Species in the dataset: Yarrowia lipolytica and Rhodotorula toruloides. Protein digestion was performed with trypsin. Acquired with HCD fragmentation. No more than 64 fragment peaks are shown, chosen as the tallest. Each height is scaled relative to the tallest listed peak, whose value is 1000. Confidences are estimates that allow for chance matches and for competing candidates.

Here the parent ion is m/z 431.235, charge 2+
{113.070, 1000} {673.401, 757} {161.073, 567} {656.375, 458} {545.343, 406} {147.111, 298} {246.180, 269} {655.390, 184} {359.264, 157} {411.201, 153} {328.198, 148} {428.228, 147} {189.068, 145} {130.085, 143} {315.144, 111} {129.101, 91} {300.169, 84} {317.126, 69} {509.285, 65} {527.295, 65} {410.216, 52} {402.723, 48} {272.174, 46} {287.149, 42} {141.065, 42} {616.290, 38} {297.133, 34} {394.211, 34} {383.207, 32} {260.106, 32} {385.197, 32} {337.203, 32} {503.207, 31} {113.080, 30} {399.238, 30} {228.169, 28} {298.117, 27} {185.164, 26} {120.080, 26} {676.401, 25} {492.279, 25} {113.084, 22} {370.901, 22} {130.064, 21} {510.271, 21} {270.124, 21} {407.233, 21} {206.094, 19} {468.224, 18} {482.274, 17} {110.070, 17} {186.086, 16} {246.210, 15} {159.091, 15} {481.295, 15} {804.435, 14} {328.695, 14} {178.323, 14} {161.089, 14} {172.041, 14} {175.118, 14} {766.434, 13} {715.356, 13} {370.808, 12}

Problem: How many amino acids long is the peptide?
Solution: It contains 7 residues.

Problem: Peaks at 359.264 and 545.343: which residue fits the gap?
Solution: Here the gap is 186.079, a match for tryptophan (W) with its residue mass of 186.079.

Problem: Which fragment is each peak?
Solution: 147.111 = y(1), 246.180 = y(2), 359.264 = y(3), 545.343 = y(4), 673.401 = y(5), 337.203 = y(5)++, 804.435 = y(6), 402.723 = y(6)++, 189.068 = b(2), 317.126 = b(3), 503.207 = b(4), 616.290 = b(5), 715.356 = b(6), 129.101 = y(1)-H2O, 130.085 = y(1)-NH3, 228.169 = y(2)-H2O, 656.375 = y(5)-NH3, 394.211 = y(6)-NH3++, 161.073 = a(2), 260.106 = internal MQ, 272.174 = internal WL-CO, 287.149 = internal QW-CO, 300.169 = internal WL, 315.144 = internal QW, 399.238 = internal WLV, 428.228 = internal QWL, 527.295 = internal QWLV, 159.091 = imm W

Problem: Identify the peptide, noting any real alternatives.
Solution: {"GMQWLVK": "confident"}